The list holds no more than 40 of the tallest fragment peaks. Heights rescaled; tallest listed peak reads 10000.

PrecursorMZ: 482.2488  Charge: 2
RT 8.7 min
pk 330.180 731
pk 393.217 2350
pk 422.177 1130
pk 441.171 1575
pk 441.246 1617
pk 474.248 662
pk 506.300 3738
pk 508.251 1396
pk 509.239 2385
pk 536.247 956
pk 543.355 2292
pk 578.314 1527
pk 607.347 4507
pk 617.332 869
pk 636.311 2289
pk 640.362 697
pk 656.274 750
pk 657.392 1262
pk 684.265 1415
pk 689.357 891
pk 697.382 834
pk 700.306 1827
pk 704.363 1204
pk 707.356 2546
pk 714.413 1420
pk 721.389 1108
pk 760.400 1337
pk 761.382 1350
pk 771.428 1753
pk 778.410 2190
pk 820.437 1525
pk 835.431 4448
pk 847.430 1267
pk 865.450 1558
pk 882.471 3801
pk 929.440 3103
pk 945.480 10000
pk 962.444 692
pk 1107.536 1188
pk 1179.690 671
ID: QGGNTLM(+15.99)VK
Confidence: almost certain, 99%
Runners-up: none in contention
Modified residues: oxidation on M7; Molecular formula: C39H70N12O14S; Monoisotopic mass: 962.4855 Da; Precursor error: -2.6 ppm; Cleavages seen: 6 of 8; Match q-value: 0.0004; From protein: SH3 and multiple ankyrin repeat domains protein 1 (Shank1, D3YZU1); Measured neutral mass: 962.483 Da; Order taken from the database: M7-K9
Fragment ions:
393.217: y3
506.300: y4
607.347: y5
721.389: y6
778.410: y7
835.431: y8
657.392: y6-CH4SO
704.363: y6-NH3
714.413: y7-CH4SO
760.400: y7-H2O
761.382: y7-NH3
441.171: b5-NH3
700.306: b7-H2O

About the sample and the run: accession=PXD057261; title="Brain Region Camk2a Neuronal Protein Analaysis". Species of origin: Mus musculus. Camk2a+ excitatory neurons in mice were labelled in vivo with a cell-type-specific BONCAT tool (mutant PheRS expressed under Camk2a-Cre), brain regions were dissected, and labelled nascent proteins were enriched and analysed by LC-MS. These runs compare cortex from a BONCAT transgenic mouse with a wild-type background control to identify labelled neuronal proteins. Sample details: extract: BONCAT-labelled protein enrichment (DBCO beads). Proteins were proteolysed with trypsin. The experiment used timsTOF Pro as its mass spectrometer.